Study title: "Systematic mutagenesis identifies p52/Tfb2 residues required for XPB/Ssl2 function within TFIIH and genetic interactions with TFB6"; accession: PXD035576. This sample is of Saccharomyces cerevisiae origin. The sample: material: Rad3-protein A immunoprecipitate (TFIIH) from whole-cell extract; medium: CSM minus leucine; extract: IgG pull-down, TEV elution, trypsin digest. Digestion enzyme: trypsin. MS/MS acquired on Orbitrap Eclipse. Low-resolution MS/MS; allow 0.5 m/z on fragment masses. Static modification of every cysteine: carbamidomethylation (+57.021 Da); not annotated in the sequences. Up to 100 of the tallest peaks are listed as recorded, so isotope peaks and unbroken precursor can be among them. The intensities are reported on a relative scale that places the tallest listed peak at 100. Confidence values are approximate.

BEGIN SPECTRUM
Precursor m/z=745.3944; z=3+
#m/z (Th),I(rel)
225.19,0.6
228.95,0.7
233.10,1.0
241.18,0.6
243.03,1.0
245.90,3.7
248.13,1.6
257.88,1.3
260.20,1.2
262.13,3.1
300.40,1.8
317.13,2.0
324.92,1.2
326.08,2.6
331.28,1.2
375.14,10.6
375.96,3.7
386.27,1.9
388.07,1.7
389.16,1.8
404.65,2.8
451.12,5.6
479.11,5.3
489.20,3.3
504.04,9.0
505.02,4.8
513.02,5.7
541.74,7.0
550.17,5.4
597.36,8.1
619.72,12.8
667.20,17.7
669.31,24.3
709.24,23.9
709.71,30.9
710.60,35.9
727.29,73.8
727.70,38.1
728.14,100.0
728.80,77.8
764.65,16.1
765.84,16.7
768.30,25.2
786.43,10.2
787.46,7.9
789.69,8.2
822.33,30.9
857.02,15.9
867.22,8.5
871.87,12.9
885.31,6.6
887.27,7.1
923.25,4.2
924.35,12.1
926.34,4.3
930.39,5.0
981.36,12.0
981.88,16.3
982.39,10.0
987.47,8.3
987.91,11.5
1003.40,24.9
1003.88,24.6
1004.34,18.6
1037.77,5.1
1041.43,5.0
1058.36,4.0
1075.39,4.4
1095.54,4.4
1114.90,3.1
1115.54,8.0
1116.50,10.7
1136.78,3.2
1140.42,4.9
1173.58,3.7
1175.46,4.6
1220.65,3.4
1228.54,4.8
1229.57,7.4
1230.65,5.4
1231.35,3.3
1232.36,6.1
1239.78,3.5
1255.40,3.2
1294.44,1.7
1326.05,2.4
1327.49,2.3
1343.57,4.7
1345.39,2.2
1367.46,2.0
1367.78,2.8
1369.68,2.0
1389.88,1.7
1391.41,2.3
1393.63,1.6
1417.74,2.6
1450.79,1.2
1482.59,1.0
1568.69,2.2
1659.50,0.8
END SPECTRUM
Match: DIPQDVILFVIGGVTYEEAR, probability 0.99
Mods: none | Share of listed intensity explained: 25% | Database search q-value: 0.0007 | Taxon: Saccharomyces cerevisiae | Neutral mass: 2233.161 Da
Fragment matches: y3 +EAR (375.14), y4 +E (504.04), y5 +Y (667.20), y6 +T (768.30), y7 +V (867.22), y8 +G (924.35), y9 +G (981.36), y11 2+ +VI (597.36), y13 2+ +LF (727.29), y18 2+ (1003.40), b3 +DIP (326.08), b9 (1041.43), b10 +V (1140.42), b13 +IGG (1367.78), b17 2+ (930.39), b16-H2O 2+ (857.02), y3 iso1 (375.96)